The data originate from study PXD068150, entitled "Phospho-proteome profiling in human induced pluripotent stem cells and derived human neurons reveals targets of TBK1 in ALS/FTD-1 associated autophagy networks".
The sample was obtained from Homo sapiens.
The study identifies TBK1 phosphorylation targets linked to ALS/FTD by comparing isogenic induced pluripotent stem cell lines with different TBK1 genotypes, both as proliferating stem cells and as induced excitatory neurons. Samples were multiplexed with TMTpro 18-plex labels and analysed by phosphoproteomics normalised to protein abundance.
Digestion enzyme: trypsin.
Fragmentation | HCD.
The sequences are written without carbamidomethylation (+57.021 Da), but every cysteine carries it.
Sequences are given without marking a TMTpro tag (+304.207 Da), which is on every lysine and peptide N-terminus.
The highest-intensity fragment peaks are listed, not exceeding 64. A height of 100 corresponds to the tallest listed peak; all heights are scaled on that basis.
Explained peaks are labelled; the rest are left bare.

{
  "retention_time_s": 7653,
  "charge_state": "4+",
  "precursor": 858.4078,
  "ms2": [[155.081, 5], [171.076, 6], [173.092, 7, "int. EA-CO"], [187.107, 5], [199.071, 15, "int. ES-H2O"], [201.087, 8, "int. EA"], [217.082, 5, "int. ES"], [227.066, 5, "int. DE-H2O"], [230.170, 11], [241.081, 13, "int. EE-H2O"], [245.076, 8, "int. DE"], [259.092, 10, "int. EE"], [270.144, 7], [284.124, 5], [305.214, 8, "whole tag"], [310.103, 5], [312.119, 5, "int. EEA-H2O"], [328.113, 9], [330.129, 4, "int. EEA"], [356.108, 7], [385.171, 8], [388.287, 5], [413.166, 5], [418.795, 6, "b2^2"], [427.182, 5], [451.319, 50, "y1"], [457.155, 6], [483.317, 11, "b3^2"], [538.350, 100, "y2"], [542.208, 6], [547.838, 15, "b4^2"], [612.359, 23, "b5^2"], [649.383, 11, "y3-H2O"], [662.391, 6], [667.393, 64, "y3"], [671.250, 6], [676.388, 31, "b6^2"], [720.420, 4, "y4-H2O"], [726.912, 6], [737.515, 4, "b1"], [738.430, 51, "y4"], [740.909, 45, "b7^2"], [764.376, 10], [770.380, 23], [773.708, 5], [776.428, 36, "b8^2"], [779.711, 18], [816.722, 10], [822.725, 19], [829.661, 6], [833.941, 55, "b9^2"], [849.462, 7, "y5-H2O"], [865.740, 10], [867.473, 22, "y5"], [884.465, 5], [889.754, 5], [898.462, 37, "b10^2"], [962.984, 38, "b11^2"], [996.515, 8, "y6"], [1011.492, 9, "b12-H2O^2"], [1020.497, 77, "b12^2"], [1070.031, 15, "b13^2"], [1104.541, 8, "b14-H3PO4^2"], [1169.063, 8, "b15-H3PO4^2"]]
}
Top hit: KVEEEQEADEEDVS(ph)EEEAESK (prob. 0.99)
Mods: phosphorylation on S14; Theoretical neutral mass: 3429.6018 Da; Precursor error: +0.1 ppm; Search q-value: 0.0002; Source protein: Thioredoxin-related transmembrane protein 1 (TMX1, Q9H3N1); Protein positions: 234-254; Protein's organism: Homo sapiens; Measured neutral mass: 3429.602 Da; Residues the ladder does not order: S14-E15